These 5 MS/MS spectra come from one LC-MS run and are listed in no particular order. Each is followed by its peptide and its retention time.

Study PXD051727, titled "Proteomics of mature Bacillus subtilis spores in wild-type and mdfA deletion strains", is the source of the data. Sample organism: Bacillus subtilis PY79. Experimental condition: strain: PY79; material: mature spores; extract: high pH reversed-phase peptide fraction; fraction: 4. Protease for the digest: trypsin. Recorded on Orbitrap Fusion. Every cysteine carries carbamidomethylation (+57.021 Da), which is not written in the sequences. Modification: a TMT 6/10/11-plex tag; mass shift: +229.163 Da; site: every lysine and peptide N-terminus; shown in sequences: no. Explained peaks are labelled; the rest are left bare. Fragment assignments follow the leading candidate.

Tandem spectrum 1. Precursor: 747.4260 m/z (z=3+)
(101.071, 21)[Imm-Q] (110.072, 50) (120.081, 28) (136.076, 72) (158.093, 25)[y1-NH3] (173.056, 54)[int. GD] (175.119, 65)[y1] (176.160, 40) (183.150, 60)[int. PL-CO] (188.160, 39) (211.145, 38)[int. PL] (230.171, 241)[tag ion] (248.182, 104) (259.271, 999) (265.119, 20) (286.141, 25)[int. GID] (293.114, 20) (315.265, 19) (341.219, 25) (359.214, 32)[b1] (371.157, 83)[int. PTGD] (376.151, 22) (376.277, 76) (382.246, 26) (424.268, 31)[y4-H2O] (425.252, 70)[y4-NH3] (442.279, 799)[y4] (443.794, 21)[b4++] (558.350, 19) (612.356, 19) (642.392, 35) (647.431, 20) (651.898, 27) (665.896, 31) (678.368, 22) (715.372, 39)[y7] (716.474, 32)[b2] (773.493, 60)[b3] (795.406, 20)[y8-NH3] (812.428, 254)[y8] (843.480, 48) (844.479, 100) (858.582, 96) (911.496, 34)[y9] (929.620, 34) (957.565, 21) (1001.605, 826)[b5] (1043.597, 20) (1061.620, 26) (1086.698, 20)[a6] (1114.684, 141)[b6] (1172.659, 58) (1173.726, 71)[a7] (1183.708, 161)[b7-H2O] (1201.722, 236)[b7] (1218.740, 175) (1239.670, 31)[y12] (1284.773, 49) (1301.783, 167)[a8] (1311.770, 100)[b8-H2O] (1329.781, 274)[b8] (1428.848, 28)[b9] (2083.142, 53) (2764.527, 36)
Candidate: EKGIDLSQVPTGDPLGR, very strong
Retention time: 62.3 min

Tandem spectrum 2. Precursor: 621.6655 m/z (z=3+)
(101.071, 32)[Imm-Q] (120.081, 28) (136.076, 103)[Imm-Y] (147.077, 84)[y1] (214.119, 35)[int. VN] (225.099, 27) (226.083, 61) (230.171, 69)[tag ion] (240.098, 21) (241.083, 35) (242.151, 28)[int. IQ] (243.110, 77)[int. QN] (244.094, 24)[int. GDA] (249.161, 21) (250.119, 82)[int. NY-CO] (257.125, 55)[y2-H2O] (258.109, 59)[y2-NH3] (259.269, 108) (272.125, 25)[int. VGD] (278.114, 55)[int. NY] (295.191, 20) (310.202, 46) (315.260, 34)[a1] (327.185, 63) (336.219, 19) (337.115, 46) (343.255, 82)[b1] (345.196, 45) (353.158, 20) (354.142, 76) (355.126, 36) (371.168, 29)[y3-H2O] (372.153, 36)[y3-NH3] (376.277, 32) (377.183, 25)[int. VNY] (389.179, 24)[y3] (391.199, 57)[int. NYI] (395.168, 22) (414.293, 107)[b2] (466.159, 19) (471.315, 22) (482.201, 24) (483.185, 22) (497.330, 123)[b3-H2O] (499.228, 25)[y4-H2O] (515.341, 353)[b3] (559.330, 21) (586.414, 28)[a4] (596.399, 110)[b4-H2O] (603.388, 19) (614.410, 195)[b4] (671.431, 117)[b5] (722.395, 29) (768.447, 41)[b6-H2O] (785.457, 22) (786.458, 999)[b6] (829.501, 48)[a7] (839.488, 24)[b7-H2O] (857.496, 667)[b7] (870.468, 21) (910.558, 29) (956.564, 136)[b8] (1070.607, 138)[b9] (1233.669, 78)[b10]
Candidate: IATVGDAVNYIQNQQ, very strong
Retention time: 116.0 min

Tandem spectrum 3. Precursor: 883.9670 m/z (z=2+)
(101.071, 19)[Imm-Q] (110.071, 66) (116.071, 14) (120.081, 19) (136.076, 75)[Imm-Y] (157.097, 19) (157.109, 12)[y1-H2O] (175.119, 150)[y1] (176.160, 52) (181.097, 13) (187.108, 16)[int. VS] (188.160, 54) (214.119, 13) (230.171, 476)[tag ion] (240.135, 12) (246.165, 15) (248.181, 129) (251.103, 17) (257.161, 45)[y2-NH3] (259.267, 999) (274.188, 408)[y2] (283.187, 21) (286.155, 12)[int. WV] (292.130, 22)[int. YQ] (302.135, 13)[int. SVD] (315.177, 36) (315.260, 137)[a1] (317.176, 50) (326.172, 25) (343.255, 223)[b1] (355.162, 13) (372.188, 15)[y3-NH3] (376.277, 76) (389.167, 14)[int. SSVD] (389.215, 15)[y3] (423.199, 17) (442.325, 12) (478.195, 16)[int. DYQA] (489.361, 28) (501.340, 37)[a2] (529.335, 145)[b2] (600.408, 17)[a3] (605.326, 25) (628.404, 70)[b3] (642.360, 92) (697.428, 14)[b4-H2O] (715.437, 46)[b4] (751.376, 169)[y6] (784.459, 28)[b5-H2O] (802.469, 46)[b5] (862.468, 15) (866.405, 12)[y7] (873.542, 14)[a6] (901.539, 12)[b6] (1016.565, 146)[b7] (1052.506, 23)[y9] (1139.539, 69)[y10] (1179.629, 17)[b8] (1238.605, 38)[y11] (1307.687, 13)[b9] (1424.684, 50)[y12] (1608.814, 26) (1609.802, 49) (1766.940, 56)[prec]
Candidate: LWVSSVDYQADVR, very strong
Retention time: 69.5 min

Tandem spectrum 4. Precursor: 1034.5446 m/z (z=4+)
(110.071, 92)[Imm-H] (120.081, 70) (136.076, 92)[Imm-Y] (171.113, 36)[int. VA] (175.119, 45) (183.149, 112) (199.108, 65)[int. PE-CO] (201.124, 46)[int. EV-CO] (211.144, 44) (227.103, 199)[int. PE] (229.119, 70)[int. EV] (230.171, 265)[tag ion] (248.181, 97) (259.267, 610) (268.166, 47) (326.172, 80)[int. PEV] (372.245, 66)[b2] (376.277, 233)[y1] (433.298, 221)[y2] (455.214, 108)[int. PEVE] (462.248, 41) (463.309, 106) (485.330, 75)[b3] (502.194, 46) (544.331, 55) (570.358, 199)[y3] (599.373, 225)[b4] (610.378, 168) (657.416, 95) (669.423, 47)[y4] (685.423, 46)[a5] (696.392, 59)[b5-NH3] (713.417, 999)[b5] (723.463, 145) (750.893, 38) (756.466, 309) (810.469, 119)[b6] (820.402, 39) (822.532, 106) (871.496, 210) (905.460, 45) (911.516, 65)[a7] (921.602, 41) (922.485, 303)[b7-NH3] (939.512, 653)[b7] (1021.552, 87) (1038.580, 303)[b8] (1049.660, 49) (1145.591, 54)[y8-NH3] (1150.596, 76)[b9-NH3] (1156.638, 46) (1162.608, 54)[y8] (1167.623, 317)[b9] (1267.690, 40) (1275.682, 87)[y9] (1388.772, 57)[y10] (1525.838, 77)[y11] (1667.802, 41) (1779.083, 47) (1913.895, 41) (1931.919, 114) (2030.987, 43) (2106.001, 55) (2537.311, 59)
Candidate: AALNNPEVEVVAVNDLTDANM(ox)LAHLLQYDSVHGK, very strong
Retention time: 105.6 min

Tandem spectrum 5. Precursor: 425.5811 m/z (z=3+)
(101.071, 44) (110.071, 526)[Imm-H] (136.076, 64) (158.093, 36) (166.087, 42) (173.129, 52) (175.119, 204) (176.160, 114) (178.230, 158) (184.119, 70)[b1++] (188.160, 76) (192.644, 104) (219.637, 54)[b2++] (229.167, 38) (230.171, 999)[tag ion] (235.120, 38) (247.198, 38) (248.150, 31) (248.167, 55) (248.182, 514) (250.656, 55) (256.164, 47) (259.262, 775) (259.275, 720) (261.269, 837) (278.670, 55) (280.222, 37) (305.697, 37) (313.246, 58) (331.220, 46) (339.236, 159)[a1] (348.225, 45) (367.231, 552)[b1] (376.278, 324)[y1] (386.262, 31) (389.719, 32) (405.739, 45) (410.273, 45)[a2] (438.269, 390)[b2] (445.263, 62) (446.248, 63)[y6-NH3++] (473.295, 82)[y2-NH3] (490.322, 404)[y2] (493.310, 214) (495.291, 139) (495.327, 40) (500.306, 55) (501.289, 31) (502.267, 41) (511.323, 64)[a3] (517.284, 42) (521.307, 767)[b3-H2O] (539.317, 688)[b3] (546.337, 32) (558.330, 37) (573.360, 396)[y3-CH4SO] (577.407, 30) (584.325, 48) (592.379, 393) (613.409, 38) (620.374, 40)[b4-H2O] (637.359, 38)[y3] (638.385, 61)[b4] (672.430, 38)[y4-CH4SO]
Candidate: HATVM(ox)NK, very strong
Retention time: 10.9 min